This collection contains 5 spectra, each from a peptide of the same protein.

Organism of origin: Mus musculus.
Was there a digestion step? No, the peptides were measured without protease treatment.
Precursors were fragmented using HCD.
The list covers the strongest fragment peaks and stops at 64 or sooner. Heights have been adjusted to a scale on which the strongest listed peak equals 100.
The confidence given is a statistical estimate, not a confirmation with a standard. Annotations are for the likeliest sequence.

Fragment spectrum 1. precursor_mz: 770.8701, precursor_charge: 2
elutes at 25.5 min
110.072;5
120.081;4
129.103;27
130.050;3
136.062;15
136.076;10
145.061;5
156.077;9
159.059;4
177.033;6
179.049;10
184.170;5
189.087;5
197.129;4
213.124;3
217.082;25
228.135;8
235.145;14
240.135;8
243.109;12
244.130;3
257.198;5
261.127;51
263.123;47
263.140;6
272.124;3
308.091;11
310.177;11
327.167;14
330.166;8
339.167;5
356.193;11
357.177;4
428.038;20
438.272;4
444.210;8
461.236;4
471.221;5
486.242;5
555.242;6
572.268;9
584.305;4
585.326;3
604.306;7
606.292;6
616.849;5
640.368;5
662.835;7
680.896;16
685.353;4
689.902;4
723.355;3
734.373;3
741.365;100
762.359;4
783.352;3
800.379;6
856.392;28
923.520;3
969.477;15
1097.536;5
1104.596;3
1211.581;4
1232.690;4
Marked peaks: {"y1": 156.08, "y2": 243.11, "y4": 486.24, "y7": 741.37, "y8": 856.39, "y9": 969.48, "y10": 1097.54, "y11": 1211.58, "y11²⁺": 606.29, "y12²⁺": 662.84, "b2": 217.08, "b3": 330.17, "b4": 444.21, "b5": 572.27, "b6": 685.35, "b7": 800.38, "y7-H2O": 723.36, "b5-NH3": 555.24, "b7-NH3": 783.35, "a2": 189.09, "prec-NH3²⁺": 762.36, "int(LN)": 228.14, "int(ELN-H2O)": 339.17, "int(LNQ)": 356.19, "int(ELN)": 357.18, "int(NQLD)": 471.22, "imm H": 110.07}
Proposed sequence: SELNQLDPASSRSH (confidence 0.99)
Another precursor seems to contribute: YVEKVDELKKKY/2 at m/z 771.43, with b2 263.14, y2 310.18, y3 438.27, b6 734.37, y7 923.52, b9 1104.60, b10 1232.69

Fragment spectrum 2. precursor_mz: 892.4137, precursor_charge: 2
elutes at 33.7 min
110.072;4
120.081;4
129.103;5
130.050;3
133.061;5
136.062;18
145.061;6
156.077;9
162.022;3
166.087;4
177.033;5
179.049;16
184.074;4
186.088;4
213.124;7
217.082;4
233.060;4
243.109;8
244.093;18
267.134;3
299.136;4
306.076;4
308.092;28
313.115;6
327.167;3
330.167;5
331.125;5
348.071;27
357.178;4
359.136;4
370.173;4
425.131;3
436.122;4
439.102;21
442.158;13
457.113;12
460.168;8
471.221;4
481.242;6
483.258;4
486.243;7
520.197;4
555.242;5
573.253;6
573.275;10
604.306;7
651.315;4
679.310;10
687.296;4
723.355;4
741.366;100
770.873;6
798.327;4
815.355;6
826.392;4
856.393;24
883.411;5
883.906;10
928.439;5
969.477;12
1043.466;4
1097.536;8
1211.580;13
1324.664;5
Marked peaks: {"y1": 156.08, "y2": 243.11, "y4": 486.24, "y5": 573.28, "y7": 741.37, "y8": 856.39, "y9": 969.48, "y10": 1097.54, "y11": 1211.58, "y12": 1324.66, "y14²⁺": 770.87, "b2": 244.09, "b3": 331.13, "b4": 460.17, "b5": 573.25, "b6": 687.30, "b7": 815.36, "b8": 928.44, "b9": 1043.47, "y7-H2O": 723.36, "y15-NH3²⁺": 826.39, "b3-H2O": 313.12, "b4-H2O": 442.16, "b5-H2O": 555.24, "b7-NH3": 798.33, "prec-H2O²⁺": 883.41, "prec-NH3²⁺": 883.91, "int(SE)": 217.08, "int(SEL)": 330.17, "int(ELN)": 357.18, "int(NQLD)": 471.22, "imm H": 110.07}
Proposed sequence: DQSELNQLDPASSRSH (confidence 0.99)

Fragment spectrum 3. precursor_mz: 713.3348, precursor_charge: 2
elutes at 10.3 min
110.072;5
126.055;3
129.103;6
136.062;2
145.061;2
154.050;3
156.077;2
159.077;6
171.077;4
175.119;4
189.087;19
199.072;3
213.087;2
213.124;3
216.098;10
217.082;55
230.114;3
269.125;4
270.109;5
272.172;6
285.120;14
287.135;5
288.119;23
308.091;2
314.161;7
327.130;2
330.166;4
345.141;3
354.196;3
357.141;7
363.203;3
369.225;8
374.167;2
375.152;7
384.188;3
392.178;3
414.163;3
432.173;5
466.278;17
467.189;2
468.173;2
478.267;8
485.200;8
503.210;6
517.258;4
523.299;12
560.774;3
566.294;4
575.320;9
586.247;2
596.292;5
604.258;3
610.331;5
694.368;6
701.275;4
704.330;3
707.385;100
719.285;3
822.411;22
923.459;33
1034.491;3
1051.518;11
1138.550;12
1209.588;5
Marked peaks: {"y1": 175.12, "y2": 272.17, "y3": 369.23, "y4": 466.28, "y5": 523.30, "y6": 610.33, "y7": 707.39, "y7²⁺": 354.20, "y8": 822.41, "y9": 923.46, "y10": 1051.52, "y11": 1138.55, "y12": 1209.59, "b2": 217.08, "b3": 288.12, "b4": 375.15, "b5": 503.21, "b6": 604.26, "b7": 719.29, "y10-NH3": 1034.49, "y10-H2O²⁺": 517.26, "y11-H2O²⁺": 560.77, "y12-H2O²⁺": 596.29, "b2-H2O": 199.07, "b3-H2O": 270.11, "b4-H2O": 357.14, "b5-H2O": 485.20, "b6-H2O": 586.25, "b7-H2O": 701.28, "a2": 189.09, "prec-H2O²⁺": 704.33, "int(SG)": 145.06, "int(AS)": 159.08, "int(DP)": 213.09, "int(SQ)": 216.10, "int(QT)": 230.11, "int(ASQ-H2O)": 269.13, "int(ASQ)": 287.14, "int(QTD-H2O)": 327.13, "int(QTD)": 345.14, "int(SQTD)": 432.17}
Proposed sequence: SEASQTDPSGPPPR (confidence 0.99)

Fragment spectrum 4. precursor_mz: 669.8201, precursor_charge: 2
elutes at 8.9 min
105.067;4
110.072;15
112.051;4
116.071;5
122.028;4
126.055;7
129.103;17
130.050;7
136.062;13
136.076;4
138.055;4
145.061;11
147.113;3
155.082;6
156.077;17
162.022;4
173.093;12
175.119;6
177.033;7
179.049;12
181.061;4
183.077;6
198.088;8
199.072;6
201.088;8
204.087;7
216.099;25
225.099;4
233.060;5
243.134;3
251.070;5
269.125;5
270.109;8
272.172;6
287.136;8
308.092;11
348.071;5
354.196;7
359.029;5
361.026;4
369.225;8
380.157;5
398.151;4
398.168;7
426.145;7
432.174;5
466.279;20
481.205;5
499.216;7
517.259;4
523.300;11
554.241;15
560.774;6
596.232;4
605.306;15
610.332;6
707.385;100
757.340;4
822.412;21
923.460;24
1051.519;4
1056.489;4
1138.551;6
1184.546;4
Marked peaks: {"y1": 175.12, "y2": 272.17, "y3": 369.23, "y4": 466.28, "y5": 523.30, "y6": 610.33, "y7": 707.39, "y7²⁺": 354.20, "y8": 822.41, "y9": 923.46, "y10": 1051.52, "y11": 1138.55, "b2": 201.09, "y10-H2O²⁺": 517.26, "y11-H2O²⁺": 560.77, "b2-H2O": 183.08, "b3-H2O": 270.11, "b4-H2O": 398.17, "b5-H2O": 499.22, "a2": 173.09, "int(SG)": 145.06, "int(GP)": 155.08, "int(SQ-H2O)": 198.09, "int(SQ)": 216.10, "int(ASQ-H2O)": 269.13, "int(ASQ)": 287.14, "int(SQTD)": 432.17}
Proposed sequence: EASQTDPSGPPPR (confidence 0.99)

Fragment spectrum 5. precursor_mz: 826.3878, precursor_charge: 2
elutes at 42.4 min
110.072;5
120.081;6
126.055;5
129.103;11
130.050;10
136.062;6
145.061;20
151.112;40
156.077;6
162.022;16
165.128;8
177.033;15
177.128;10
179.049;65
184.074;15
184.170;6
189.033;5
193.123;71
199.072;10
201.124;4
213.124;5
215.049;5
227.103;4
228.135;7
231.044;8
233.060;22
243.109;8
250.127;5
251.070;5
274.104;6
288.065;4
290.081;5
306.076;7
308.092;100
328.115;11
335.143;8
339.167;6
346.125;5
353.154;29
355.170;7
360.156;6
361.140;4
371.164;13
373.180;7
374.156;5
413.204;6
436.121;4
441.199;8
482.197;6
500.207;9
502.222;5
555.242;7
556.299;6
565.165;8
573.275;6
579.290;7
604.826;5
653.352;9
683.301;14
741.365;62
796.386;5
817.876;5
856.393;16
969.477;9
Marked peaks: {"y1": 156.08, "y2": 243.11, "y5": 573.28, "y7": 741.37, "y8": 856.39, "y9": 969.48, "b2": 199.07, "b3": 328.12, "b4": 441.20, "b5": 555.24, "b6": 683.30, "b7": 796.39, "a4": 413.20, "prec-NH3²⁺": 817.88, "imm H": 110.07}
Proposed sequence: [-17.0265]-QSELNQLDPASSRSH (confidence 0.99)

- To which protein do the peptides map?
  Reticulophagy regulator 3 (Retreg3, Q9CQV4).

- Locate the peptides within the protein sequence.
  SEASQTDPSGPPPR (411-424), EASQTDPSGPPPR (412-424), DQSELNQLDPASSRSH (451-466), QSELNQLDPASSRSH (452-466), SELNQLDPASSRSH (453-466).

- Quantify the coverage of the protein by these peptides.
  A total of 30 of 466 residues (6%).